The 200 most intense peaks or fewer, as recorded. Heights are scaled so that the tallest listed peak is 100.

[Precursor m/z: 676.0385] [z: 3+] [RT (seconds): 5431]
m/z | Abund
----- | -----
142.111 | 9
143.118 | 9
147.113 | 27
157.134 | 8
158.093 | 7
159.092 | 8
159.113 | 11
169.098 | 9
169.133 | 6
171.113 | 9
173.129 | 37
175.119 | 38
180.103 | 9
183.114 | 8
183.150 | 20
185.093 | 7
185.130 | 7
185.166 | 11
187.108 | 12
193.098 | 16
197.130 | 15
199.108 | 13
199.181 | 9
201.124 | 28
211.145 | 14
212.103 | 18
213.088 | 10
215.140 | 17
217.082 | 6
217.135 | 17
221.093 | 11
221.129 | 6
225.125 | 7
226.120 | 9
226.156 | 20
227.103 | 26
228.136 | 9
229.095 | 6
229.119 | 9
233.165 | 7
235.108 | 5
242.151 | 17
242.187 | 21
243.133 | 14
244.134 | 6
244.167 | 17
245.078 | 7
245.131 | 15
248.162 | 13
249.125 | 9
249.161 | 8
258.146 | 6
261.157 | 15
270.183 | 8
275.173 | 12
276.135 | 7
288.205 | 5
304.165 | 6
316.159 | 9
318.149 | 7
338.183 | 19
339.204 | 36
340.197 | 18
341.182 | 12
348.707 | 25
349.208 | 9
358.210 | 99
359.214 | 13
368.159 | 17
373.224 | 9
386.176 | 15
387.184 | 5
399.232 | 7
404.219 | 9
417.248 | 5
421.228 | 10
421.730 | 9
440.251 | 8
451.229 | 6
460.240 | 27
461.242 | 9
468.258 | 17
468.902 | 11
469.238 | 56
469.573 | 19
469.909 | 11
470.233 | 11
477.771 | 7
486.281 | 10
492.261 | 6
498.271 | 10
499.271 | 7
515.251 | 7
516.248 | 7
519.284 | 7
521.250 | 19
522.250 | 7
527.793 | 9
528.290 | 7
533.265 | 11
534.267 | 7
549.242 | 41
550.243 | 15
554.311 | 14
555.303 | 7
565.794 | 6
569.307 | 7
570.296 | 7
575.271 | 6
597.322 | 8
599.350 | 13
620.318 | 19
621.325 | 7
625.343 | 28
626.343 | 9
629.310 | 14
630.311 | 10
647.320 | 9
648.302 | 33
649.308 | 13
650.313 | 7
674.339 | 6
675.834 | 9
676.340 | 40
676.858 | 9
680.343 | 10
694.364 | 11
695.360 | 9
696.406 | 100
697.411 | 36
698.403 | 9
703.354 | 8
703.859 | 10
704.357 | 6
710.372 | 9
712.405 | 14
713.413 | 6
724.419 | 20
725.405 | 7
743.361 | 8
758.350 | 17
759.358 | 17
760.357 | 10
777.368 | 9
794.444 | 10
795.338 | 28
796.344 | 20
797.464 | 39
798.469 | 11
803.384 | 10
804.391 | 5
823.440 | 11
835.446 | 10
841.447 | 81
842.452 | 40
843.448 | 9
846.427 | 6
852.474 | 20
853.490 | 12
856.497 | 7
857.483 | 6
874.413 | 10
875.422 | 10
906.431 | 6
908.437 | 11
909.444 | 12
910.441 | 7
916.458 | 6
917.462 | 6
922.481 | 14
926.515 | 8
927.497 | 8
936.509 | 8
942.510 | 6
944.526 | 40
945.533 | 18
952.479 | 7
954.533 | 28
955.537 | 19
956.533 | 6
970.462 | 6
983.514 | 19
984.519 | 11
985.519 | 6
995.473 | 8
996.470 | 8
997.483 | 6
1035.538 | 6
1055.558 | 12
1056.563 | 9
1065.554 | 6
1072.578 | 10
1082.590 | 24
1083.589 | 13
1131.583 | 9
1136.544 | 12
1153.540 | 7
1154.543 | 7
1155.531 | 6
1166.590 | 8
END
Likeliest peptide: FPKPELEIQFTPLQPNK, 99%
Mods: none; Theoretical neutral mass: 2025.0935 Da; Error: +0.1 ppm; Matched intensity: 34%; Bonds covered: 12 of 16; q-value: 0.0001; Source protein: Kinesin-like protein KIF20B (KIF20B, Q96Q89); Precursor neutral mass: 2025.094 Da
What each peak is: y1 at 147.113, a2 at 217.135, b2 at 245.131, y2 at 261.157, internal PLQ at 339.204, y6-NH3++ at 340.197, y3-NH3 at 341.182, y6++ at 348.707, y6++ 13C at 349.208, y3 at 358.210, y3 13C at 359.214, b3 at 373.224, y7++ at 399.232, b7++ at 421.228, b7++ 13C at 421.730, internal TPLQ at 440.251, y4-H2O at 468.258, y4-NH3 at 469.238, b8++ at 477.771, y9-H2O++ at 527.793, y9-H2O++ 13C at 528.290, y5 at 599.350, y6 at 696.406, y6 13C at 697.411, internal PELEIQ at 710.372, b6 at 712.405, b6 13C at 713.413, b7-H2O at 823.440, b7 at 841.447, b7 13C at 842.452, b7 13C2 at 843.448, y8-H2O at 926.515, y8-NH3 at 927.497, y8 at 944.526, y8 13C at 945.533, b8 at 954.533, b8 13C at 955.537, b8 13C2 at 956.533, y9-NH3 at 1055.558, y9-NH3 13C at 1056.563, y9 at 1072.578, b9 at 1082.590, b9 13C at 1083.589

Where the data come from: Species: Homo sapiens. Proteins were cut into peptides with trypsin. The spectra were recorded with HCD fragmentation.